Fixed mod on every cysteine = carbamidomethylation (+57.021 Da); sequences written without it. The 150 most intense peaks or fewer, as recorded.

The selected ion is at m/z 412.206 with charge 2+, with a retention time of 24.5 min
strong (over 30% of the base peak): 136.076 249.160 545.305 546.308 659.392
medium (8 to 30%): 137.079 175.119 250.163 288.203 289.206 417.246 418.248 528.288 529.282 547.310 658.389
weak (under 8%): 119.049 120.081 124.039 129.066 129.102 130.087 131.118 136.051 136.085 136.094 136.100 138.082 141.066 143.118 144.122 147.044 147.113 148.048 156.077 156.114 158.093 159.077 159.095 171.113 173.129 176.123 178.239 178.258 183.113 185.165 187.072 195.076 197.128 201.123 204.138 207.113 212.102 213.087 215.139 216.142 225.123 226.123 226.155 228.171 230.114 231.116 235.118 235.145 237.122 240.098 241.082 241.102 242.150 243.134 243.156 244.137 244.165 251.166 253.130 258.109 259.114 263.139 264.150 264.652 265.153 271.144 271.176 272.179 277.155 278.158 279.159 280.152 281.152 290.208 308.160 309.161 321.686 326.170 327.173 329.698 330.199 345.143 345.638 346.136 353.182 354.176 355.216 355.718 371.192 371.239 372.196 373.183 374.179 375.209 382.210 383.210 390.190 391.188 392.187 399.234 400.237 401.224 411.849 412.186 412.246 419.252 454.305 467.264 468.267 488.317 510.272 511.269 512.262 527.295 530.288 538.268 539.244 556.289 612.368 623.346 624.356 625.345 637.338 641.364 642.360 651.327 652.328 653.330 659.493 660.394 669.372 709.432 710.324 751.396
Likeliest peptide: GEVYMPK (prob. 55%); alternatively DYVAMPK (prob. 40%)
More than one peptide fits the precursor and some of the fragments.
Precursor neutral mass: 822.397 Da
Annotated peaks (best match):
mz,ion
129.10,y1-18
130.09,y1-17
136.08,imm(Y)
147.11,y1
159.08,a2
187.07,b2
226.16,y2-18
244.17,y2
375.21,y3
538.27,y4
637.34,y5

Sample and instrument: This sample is of Moorella thermoacetica ATCC 39073 origin. enzyme=trypsin. Instrument: Orbitrap Fusion Lumos (fragmentation by HCD).